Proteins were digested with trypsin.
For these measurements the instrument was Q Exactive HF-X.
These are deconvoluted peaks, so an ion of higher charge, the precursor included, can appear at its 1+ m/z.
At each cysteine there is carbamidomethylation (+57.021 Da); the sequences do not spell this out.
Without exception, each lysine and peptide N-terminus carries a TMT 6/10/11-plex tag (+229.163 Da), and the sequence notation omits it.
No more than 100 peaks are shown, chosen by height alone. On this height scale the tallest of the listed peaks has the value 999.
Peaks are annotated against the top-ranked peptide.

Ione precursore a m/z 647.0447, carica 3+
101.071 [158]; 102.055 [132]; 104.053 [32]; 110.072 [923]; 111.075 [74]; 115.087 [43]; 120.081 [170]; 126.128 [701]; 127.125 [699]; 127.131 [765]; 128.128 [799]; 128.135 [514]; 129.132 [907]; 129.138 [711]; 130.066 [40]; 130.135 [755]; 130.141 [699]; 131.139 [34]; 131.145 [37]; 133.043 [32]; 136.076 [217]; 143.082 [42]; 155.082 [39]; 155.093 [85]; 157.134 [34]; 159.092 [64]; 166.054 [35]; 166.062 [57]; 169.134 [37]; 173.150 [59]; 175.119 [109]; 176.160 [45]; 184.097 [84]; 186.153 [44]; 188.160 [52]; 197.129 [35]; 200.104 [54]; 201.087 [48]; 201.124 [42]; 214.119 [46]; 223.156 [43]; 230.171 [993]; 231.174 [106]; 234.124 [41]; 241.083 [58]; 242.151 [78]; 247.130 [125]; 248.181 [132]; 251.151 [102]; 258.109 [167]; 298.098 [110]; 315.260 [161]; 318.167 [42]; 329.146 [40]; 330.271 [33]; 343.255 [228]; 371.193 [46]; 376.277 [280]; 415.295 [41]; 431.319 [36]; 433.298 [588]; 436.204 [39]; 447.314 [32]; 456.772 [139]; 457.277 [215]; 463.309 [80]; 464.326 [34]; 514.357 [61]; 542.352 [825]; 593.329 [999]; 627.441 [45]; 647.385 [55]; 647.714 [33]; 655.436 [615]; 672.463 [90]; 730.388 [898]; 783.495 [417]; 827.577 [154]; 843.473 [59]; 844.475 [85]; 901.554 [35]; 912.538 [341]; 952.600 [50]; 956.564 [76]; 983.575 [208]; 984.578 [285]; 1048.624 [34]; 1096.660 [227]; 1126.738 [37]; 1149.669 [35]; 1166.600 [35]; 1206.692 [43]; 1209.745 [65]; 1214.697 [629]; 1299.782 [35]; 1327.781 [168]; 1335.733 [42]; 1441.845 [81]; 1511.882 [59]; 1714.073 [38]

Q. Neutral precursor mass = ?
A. Neutral mass = 3 × (m/z − 1.00728) = 1938.112 Da.

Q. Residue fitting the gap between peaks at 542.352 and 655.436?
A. The spacing comes out at 113.084. That corresponds to leucine or isoleucine (L/I), residue mass 113.084.

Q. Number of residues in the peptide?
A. The peptide is 13 residues long.

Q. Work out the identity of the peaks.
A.
- y_3, 593.33
- tag ion, 230.17
- imm. H, 110.07
- reporter, 129.13
- y_4, 730.39
- b_3, 542.35
- reporter, 128.13
- reporter, 127.13
- reporter, 130.14
- reporter, 129.14
- reporter, 126.13
- reporter, 130.14
- reporter, 127.13
- b_4, 655.44
- y_2, 433.30
- reporter, 128.14
- b_5, 783.50
- b_6, 912.54
- y_1, 376.28
- b_1, 343.26
- b_8, 1096.66
- b_7, 983.58
- int(QE), 258.11
- a_1, 315.26
- imm. Q, 101.07
- imm. E, 102.06
- int(HC), 298.10
- tag ion+i, 231.17
- int(LH), 251.15
- int(QL), 242.15
- y_6, 956.56
- imm. H+i, 111.08
- b_9, 1209.75
- a_3, 514.36
- y_5, 843.47
- int(AQ), 200.10
- int(EA), 201.09
- int(LQE), 371.19
- a_4, 627.44
- int(LH-28), 223.16
- int(QEA), 329.15
- reporter, 131.15
- reporter, 131.14
- imm. C(cam), 133.04

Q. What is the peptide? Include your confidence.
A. IAQLQEALLHCGK
Match confidence: confident, 99%
Competing matches: -

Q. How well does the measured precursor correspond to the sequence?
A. Theoretical m/z = 647.0448, thus error = -0.2 ppm.

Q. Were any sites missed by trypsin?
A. No.